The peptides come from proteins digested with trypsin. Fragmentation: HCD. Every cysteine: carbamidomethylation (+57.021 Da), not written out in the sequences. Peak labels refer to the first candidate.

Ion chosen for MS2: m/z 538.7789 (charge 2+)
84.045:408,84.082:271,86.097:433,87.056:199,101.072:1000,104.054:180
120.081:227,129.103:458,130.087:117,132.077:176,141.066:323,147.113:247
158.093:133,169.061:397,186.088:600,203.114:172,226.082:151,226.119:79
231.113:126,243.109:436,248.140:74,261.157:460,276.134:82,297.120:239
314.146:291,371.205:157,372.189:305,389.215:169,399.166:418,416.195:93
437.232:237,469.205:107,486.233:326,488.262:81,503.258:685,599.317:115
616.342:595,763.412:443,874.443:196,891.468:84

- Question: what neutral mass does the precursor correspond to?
  Mass (neutral) 1075.543 Da, computed as (m/z − 1.00728) × 2.

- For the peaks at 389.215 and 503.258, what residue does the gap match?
  The gap comes to 114.043. The residue that fits is asparagine (N), residue mass 114.043.

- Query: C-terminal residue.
  The residue is lysine (K).

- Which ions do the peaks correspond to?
  Q immonium 101.072
y4 503.258
b2 186.088
y5 616.342
y2 261.157
y1-H2O 129.103
y6 763.412
internal NQ 243.109
L/I immonium 86.097
Q-NH3 immonium 84.045
b2-NH3 169.061
y4-NH3 486.233
y3-NH3 372.189
b3 314.146
K-NH3 immonium 84.082
y1 147.113
b3-NH3 297.120
F immonium 120.081
N immonium 87.056
y7-NH3 874.443
y3 389.215
y3-H2O 371.205
a2 158.093
y1-NH3 130.087
y5-NH3 599.317
y7 891.468
internal QF 276.134
internal QF-CO 248.140

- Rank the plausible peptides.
  ANQFLNQNK
P(correct): 0.99
Also possible: none

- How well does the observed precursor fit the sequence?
  We calculate m/z 538.7778, so the error is +2.0 ppm.

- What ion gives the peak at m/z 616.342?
  Assignment for m/z 616.342: y5, i.e. the last 5 residues (LNQNK), charge 1+.

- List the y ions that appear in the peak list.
  y1, y2, y3, y4, y5, y6 and y7.

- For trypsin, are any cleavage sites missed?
  No site was missed.